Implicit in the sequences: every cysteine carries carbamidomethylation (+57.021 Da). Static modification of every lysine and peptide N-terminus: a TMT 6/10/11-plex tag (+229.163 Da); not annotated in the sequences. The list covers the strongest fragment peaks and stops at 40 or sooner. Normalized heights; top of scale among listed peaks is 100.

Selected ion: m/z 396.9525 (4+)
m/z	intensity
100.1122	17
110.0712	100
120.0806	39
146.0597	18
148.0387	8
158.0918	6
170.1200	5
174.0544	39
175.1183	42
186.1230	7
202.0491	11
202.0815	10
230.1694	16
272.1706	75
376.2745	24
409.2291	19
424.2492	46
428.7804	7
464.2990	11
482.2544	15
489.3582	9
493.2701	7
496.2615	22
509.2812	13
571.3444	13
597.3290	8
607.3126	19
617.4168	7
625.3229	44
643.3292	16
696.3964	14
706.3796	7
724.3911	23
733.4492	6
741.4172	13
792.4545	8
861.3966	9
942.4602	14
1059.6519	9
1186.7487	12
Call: GHSNVW(+31.99)FSHPR (prob. 0.90)
Modifications: dioxidation on W6 | Formula: C68[13C]4H102N21[15N]O19 | Theoretical neutral mass: 1583.7796 Da | Precursor error: +0.8 ppm | Bonds covered: 8 of 10 | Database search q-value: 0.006 | Measured neutral mass: 1583.781 Da | Stretches of unproven order: G1-H2, S3-N4
Marked peaks: 110.0712 imm(H) | 120.0806 imm(F) | 158.0918 y1-NH3 | 175.1183 y1 | 202.0815 int(SN) | 230.1694 intact tag | 272.1706 y2 | 409.2291 y3 | 424.2492 b2 | 493.2701 b3-H2O | 496.2615 y4 | 597.3290 a4 | 607.3126 b4-H2O | 625.3229 b4 | 643.3292 y5 | 696.3964 a5 | 706.3796 b5-H2O | 724.3911 b5 | 861.3966 y6 | 942.4602 b6

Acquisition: The material is from Nematostella vectensis. Conditions of this sample: material: decellularized mesoglea (extracellular matrix). The protein sample was treated with trypsin for digestion. The measurements were made on Q Exactive.